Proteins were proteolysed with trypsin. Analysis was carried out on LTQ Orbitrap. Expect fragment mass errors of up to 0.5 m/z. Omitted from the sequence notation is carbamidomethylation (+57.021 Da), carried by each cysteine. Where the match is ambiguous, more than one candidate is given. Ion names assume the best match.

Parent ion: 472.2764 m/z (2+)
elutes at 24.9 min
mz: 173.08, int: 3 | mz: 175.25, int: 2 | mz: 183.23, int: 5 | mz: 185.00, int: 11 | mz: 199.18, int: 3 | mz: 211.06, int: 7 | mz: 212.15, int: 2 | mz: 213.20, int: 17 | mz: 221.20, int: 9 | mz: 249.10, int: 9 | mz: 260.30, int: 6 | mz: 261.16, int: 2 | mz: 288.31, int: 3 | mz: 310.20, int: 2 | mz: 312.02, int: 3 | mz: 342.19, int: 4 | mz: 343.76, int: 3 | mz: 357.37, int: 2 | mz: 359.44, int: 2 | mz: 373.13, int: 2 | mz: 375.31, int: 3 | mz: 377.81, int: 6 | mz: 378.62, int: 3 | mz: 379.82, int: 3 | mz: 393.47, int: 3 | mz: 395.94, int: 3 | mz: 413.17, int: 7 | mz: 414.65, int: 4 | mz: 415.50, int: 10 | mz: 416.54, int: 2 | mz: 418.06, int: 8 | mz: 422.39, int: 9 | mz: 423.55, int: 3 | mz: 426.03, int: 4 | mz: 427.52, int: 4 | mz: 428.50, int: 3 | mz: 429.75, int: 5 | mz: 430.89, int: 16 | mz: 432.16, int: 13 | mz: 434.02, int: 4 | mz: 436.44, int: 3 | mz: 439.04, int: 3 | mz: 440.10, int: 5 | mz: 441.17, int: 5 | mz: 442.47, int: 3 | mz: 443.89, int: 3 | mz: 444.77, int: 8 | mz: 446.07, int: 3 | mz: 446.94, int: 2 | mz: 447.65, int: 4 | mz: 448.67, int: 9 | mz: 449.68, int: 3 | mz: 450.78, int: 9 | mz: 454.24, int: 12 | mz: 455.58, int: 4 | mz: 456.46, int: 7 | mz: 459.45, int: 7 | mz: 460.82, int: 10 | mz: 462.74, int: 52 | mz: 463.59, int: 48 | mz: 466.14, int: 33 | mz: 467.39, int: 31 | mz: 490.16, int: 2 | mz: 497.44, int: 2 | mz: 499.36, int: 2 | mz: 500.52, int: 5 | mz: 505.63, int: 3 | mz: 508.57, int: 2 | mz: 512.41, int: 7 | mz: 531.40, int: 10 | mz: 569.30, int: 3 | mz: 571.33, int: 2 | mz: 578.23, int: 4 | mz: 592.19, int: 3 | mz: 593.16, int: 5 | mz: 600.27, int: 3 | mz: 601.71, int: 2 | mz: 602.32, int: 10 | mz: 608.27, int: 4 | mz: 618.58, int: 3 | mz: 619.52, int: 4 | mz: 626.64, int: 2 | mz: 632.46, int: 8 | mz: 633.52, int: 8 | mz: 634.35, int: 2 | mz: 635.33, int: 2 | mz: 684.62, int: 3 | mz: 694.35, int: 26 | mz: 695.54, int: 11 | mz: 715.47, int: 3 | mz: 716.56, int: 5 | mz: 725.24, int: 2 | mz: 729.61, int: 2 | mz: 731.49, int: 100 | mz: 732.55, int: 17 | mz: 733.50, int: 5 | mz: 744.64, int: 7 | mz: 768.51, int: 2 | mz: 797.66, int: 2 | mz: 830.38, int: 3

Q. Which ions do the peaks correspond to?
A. 260.30: y2 +LK, 375.31: y3 +D, 432.16: y4 +G, 531.40: y5 +V, 602.32: y6 +A, 731.49: y7 +E, 213.20: b2 +IV, 342.19: b3 +E, 413.17: b4 +A, 512.41: b5 +V, 569.30: b6 +G, 185.00: a2, 732.55: y7 M+1

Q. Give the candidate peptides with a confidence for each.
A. IVEAVGDLK
P(correct): 0.99

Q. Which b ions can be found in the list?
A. b2, b3, b4, b5 and b6.

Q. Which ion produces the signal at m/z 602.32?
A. Ion y6 is the peak at m/z 602.32: the last 6 residues (AVGDLK), charge 1+.

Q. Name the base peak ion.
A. The peak at m/z 731.49 belongs to y7, i.e. the last 7 residues (EAVGDLK), charge 1+.

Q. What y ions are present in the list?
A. y2, y3, y4, y5, y6 and y7.